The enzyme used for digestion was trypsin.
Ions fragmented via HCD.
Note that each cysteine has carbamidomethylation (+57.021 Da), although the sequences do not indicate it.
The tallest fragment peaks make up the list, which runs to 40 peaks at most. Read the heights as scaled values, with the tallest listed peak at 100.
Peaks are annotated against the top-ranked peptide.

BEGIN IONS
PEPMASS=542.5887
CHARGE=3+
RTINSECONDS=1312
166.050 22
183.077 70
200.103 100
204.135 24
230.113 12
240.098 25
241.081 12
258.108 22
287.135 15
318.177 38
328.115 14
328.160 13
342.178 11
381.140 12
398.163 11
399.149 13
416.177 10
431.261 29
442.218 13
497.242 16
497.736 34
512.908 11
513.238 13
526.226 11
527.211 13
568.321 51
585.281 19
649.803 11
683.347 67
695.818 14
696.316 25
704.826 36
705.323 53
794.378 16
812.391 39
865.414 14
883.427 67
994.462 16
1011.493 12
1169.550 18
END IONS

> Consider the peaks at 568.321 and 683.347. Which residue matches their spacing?
gap=115.026; residue=asparagine (N) with deamidation; residue mass=115.027

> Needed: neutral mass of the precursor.
1624.744 Da [(m/z − 1.00728) × 3].

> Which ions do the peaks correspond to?
  183.077 b2-NH3
  200.103 b2
  204.135 y2
  230.113 internal QE-CO
  240.098 internal QE-H2O
  258.108 internal QE
  287.135 internal SAQ
  318.177 y3
  328.160 b3
  342.178 y6 2+
  416.177 internal QESA
  431.261 y4
  442.218 y8 2+
  497.242 y9-H2O 2+
  497.736 y9-NH3 2+
  526.226 b5-H2O
  527.211 b5-NH3
  568.321 y5
  585.281 y11 2+
  649.803 y12 2+
  683.347 y6
  704.826 y13-H2O 2+
  705.323 y13-NH3 2+
  794.378 y7-H2O
  812.391 y7
  865.414 y8-H2O
  883.427 y8
  994.462 y9-NH3
  1011.493 y9
  1169.550 y11

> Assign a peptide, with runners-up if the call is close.
#1 AQQESAQAEN[Deamidated]HLNGK (secure)

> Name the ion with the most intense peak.
You are looking at b2 at m/z 200.103, which corresponds to the first 2 residues (AQ), charge 1+.

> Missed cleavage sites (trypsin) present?
None.